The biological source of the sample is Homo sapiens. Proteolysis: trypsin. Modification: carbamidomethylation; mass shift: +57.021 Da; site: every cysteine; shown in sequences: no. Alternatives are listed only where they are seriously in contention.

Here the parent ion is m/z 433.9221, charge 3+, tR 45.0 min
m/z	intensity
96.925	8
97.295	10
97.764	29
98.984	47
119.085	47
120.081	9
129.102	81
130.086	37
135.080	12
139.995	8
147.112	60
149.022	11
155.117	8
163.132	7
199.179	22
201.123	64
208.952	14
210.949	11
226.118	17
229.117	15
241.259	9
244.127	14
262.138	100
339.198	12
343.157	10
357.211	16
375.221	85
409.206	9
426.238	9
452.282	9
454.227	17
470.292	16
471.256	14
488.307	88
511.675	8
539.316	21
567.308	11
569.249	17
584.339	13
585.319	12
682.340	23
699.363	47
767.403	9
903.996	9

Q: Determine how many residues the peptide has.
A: A total of 11 residues.

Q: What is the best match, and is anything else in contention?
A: DLKLDNILLDK
Certainty: 0.99

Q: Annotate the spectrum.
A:
- 147.112: y1
- 262.138: y2
- 375.221: y3
- 488.307: y4
- 229.117: b2
- 357.211: b3
- 470.292: b4
- 585.319: b5
- 699.363: b6
- 129.102: y1-H2O
- 130.086: y1-NH3
- 244.127: y2-H2O
- 339.198: b3-H2O
- 452.282: b4-H2O
- 567.308: b5-H2O
- 682.340: b6-NH3
- 201.123: a2
- 343.157: int LDN
- 471.256: int KLDN

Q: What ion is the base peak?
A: Peak m/z 262.138 -> y2: the last 2 residues (DK), charge 1+.

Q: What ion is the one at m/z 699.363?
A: The m/z 699.363 peak is b6, meaning the first 6 residues (DLKLDN), charge 1+.

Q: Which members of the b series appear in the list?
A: b2, b3, b4, b5 and b6.